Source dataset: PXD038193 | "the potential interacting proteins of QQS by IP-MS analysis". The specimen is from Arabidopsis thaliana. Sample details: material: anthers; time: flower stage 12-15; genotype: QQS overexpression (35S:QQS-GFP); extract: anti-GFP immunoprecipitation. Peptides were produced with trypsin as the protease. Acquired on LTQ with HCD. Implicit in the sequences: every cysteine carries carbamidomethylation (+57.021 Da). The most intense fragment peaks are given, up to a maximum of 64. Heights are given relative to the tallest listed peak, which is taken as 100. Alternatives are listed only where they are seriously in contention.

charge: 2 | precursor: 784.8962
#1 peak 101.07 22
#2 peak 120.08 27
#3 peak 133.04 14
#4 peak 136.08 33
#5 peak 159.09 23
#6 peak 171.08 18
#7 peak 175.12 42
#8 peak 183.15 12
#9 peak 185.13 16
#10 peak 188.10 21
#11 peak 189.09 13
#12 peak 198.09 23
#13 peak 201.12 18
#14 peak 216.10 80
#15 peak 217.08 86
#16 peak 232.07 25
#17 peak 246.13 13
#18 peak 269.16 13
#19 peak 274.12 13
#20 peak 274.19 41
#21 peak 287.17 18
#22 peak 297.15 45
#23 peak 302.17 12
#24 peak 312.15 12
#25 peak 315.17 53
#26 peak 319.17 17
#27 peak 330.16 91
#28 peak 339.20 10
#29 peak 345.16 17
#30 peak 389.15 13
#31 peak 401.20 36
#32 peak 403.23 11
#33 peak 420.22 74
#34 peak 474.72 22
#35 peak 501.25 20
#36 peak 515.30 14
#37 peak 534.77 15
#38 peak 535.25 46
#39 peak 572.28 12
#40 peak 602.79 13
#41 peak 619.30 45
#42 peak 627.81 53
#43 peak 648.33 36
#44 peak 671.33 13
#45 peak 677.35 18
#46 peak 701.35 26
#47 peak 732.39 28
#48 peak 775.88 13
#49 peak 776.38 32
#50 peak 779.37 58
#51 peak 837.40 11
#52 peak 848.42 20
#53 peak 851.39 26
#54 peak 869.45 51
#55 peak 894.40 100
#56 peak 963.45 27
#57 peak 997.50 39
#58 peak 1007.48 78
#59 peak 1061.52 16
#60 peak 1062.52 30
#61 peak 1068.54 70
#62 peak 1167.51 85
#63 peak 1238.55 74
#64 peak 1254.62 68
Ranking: {"NTVWAQHLSEEVR": "99%"}
Modified residues: none
Theoretical neutral mass: 1567.7743 Da
Precursor mass error: +2.3 ppm
Assignments: {"immonium Q": 101.07, "immonium W": 159.09, "y1+": 175.12, "a2+": 188.10, "b2-H2O+": 198.09, "b2+": 216.10, "y2+": 274.19, "a3+": 287.17, "b3-H2O+": 297.15, "int. LSE-H2O": 312.15, "b3+": 315.17, "int. LSE": 330.16, "y3+": 403.23, "b4+": 501.25, "y9++": 534.77, "b5+": 572.28, "y5+": 619.30, "y10++": 627.81, "y11++": 677.35, "y6+": 732.39, "prec-H2O++": 775.88, "prec-NH3++": 776.38, "b7+": 837.40, "y7+": 869.45, "y8+": 997.50, "y9+": 1068.54, "y10+": 1254.62}